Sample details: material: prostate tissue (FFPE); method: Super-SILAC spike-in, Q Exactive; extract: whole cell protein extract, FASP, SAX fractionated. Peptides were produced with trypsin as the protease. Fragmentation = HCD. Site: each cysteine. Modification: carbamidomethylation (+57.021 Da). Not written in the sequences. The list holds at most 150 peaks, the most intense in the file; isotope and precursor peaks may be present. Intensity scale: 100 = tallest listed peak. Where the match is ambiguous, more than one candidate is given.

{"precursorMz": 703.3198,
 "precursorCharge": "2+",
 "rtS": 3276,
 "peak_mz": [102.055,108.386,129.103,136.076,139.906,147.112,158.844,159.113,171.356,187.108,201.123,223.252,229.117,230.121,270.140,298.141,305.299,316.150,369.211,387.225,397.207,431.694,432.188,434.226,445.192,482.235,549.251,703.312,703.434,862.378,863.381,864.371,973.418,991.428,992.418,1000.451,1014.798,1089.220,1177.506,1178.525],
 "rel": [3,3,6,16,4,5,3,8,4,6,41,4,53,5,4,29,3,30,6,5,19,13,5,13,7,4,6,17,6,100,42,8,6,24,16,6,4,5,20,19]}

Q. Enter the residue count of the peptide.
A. Length: 13 residues.

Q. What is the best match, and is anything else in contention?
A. VESVEPSEN[+0.9840]EASK
Confidence in the match: 0.99

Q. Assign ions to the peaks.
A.
  102.055 imm(E)
  129.103 y1-H2O
  147.112 y1
  159.113 internal SV-CO
  187.108 internal SV
  201.123 a2
  229.117 b2
  230.121 b2 13C
  298.141 b3-H2O
  316.150 b3
  397.207 b4-H2O
  431.694 y8^2+
  434.226 y4
  445.192 internal ESVE
  549.251 y5
  862.378 y8
  863.381 y8 13C
  973.418 y9-H2O
  991.428 y9
  1177.506 y11

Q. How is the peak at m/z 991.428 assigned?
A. The peak at m/z 991.428 is y9: the last 9 residues (EPSENEASK), charge 1+.